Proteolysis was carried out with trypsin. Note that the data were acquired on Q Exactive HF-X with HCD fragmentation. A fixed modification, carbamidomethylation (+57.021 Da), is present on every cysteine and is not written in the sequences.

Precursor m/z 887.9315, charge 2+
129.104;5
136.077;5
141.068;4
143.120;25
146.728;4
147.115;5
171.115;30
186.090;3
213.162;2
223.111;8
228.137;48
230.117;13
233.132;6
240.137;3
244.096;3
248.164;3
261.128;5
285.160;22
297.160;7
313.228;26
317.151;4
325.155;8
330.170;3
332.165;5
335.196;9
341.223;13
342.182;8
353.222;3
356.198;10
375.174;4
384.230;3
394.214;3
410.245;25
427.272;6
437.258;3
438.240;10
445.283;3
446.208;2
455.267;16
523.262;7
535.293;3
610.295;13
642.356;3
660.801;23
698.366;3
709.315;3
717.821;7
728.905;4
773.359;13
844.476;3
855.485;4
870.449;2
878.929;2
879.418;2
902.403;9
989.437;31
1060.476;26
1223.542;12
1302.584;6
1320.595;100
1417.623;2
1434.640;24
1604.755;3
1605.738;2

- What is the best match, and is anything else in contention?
  AVGLNPYASEYSGMSTK
Certainty: confident

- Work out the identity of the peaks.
  - y1-H2O, 129.10
- imm. Y, 136.08
- a2, 143.12
- y1, 147.12
- b2, 171.12
- b3, 228.14
- PY-CO internal, 233.13
- y2, 248.16
- PY internal, 261.13
- GLN internal, 285.16
- a4, 313.23
- PYA internal, 332.17
- y3, 335.20
- b4, 341.22
- NPY internal, 375.17
- VGLN internal, 384.23
- a5, 427.27
- b5-H2O, 437.26
- b5-NH3, 438.24
- NPYA internal, 446.21
- b5, 455.27
- y5, 523.26
- b6-NH3, 535.29
- y6, 610.30
- y12++, 660.80
- b7-NH3, 698.37
- y13-NH3++, 709.32
- y13++, 717.82
- y7, 773.36
- parent-H2O++, 878.93
- parent-NH3++, 879.42
- y8, 902.40
- y9, 989.44
- y10, 1060.48
- y11, 1223.54
- y12-H2O, 1302.58
- y12, 1320.60
- y13-NH3, 1417.62
- y13, 1434.64
- y15, 1604.76

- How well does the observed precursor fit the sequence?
  Theory gives m/z 887.9195; the error is then +13.6 ppm.